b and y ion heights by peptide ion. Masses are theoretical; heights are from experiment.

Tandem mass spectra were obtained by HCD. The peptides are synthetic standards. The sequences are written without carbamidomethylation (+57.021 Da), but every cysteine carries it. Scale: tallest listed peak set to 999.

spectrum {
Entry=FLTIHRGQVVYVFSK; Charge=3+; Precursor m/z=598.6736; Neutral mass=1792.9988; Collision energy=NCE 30
|ProductMz|Int.|annotation|
|:-:|:-:|:-:|
|147.113|121|y1|
|234.145|138|y2|
|261.160|214|b2|
|362.207|73|b3|
|381.213|155|y3|
|477.269|40|b8(2+)|
|480.282|68|y4|
|526.804|38|b9(2+)|
|576.338|82|b10(2+)|
|643.345|107|y5|
|657.870|73|b11(2+)|
|660.365|347|y11(2+)|
|707.404|55|b12(2+)|
|716.907|237|y12(2+)|
|742.413|45|y6|
|767.430|999|y13(2+)|
|823.972|141|y14(2+)|
|1026.562|17|y9|
}

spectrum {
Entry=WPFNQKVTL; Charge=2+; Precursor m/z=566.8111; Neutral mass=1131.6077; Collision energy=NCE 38
|ProductMz|Int.|annotation|
|:-:|:-:|:-:|
|132.102|913|y1|
|233.150|999|y2|
|284.139|162|b2|
|431.208|324|b3|
|460.313|370|y4|
|473.771|169|y8(2+)|
|545.251|106|b4|
|588.372|89|y5|
|673.309|171|b5|
|702.414|235|y6|
|801.404|280|b6|
|849.483|174|y7|
|946.536|235|y8|
|1001.520|141|b8|
}

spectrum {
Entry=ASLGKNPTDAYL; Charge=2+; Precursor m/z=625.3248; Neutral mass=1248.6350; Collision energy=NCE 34
|ProductMz|Int.|annotation|
|:-:|:-:|:-:|
|132.102|340|y1|
|159.076|323|b2|
|272.160|35|b3|
|295.165|860|y2|
|329.182|62|b4|
|385.214|25|b8(2+)|
|442.727|221|b9(2+)|
|457.277|110|b5|
|478.246|82|b10(2+)|
|546.290|16|y10(2+)|
|571.320|395|b6|
|582.277|21|y5|
|679.330|140|y6|
|769.420|67|b8|
|793.373|20|y7|
|884.447|373|b9|
|921.468|55|y8|
|955.484|999|b10|
|978.489|159|y9|
|1091.573|46|y10|
|1118.548|85|b11|
}

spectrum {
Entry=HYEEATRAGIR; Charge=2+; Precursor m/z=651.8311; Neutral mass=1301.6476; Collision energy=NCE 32
|ProductMz|Int.|annotation|
|:-:|:-:|:-:|
|175.119|999|y1|
|301.130|998|b2|
|372.727|205|y7(2+)|
|416.262|189|y4|
|430.172|137|b3|
|437.249|264|y8(2+)|
|559.215|197|b4|
|583.302|667|y10(2+)|
|744.448|242|y7|
|873.490|196|y8|
|1002.533|312|y9|
|1128.543|380|b10|
|1165.596|221|y10|
}

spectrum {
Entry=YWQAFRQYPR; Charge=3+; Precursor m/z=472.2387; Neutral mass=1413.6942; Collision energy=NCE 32
|ProductMz|Int.|annotation|
|:-:|:-:|:-:|
|175.119|41|y1|
|272.172|43|y2|
|350.150|47|b2|
|360.201|14|y5(2+)|
|433.735|40|y6(2+)|
|435.235|25|y3|
|469.254|206|y7(2+)|
|478.208|4|b3|
|533.283|999|y8(2+)|
|563.294|35|y4|
|626.323|672|y9(2+)|
|719.395|2|y5|
|937.500|2|y7|
|980.474|8|b7|
}

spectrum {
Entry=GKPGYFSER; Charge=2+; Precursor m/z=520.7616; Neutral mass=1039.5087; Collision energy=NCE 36
|ProductMz|Int.|annotation|
|:-:|:-:|:-:|
|175.119|212|y1|
|186.124|159|b2|
|304.162|40|y2|
|391.194|96|y3|
|428.203|361|y7(2+)|
|538.262|185|y4|
|701.325|167|y5|
|758.347|476|y6|
|855.400|999|y7|
}

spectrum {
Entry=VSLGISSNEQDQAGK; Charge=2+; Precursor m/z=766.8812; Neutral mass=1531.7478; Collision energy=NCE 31
|ProductMz|Int.|annotation|
|:-:|:-:|:-:|
|147.113|80|y1|
|187.108|105|b2|
|204.134|79|y2|
|275.171|59|y3|
|357.213|127|b4|
|403.230|49|y4|
|518.257|67|y5|
|646.315|53|y6|
|673.831|34|y13(2+)|
|775.358|38|y7|
|889.401|76|y8|
|976.433|127|y9|
|1063.465|999|y10|
|1176.549|55|y11|
|1233.571|93|y12|
}

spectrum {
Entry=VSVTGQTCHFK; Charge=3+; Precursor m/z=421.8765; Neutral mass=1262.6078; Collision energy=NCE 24
|ProductMz|Int.|annotation|
|:-:|:-:|:-:|
|147.113|141|y1|
|187.108|278|b2|
|294.181|65|y2|
|439.203|177|y7(2+)|
|489.727|702|y8(2+)|
|539.261|661|y9(2+)|
|582.777|999|y10(2+)|
|591.271|41|y4|
|692.318|56|y5|
|877.398|80|y7|
|978.446|96|y8|
}

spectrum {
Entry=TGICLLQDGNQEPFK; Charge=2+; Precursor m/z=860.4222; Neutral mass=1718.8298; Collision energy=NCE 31
|ProductMz|Int.|annotation|
|:-:|:-:|:-:|
|147.113|246|y1|
|159.076|95|b2|
|272.160|275|b3|
|294.181|158|y2|
|391.234|999|y3|
|432.191|423|b4|
|520.277|160|y4|
|545.275|286|b5|
|648.335|92|y5|
|658.359|55|b6|
|724.846|34|y12(2+)|
|762.378|82|y6|
|819.400|477|y7|
|901.445|30|b8|
|934.427|657|y8|
|1062.485|625|y9|
|1175.569|863|y10|
|1200.568|36|b11|
|1288.653|355|y11|
|1448.684|251|y12|
}

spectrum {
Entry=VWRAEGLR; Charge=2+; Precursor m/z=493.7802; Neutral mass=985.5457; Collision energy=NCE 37
|ProductMz|Int.|annotation|
|:-:|:-:|:-:|
|175.119|999|y1|
|286.155|130|b2|
|288.203|111|y2|
|345.224|382|y3|
|351.206|149|y6(2+)|
|442.256|156|b3|
|444.246|187|y7(2+)|
|474.267|126|y4|
|513.293|44|b4|
|545.304|669|y5|
|642.336|282|b5|
|699.357|446|b6|
|701.405|22|y6|
|812.441|196|b7|
}